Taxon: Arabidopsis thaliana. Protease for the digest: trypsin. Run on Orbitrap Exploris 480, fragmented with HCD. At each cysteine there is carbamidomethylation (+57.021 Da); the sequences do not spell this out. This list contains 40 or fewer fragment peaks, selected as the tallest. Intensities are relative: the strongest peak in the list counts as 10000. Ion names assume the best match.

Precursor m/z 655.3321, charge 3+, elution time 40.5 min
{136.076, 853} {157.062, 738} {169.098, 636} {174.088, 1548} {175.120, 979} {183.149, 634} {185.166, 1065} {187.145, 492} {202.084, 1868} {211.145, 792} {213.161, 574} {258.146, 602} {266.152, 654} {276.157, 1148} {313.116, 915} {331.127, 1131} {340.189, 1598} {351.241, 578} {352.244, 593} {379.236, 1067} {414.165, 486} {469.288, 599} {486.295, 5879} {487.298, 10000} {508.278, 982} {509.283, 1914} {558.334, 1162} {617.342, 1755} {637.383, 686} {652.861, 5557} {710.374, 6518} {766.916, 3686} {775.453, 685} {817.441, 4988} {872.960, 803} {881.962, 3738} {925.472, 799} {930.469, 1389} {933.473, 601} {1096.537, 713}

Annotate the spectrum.
- 175.120: y1
- 775.453: y6
- 617.342: y11(2+)
- 652.861: y12(2+)
- 710.374: y13(2+)
- 766.916: y14(2+)
- 817.441: y15(2+)
- 881.962: y16(2+)
- 925.472: y17(2+)
- 202.084: b2
- 331.127: b3
- 872.960: y16-H2O(2+)
- 313.116: b3-H2O
- 414.165: b4-H2O
- 174.088: a2
- 136.076: immonium Y

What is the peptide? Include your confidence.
{"NSETLDAGSASRPVYLQR": 0.99}

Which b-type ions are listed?
b2 and b3.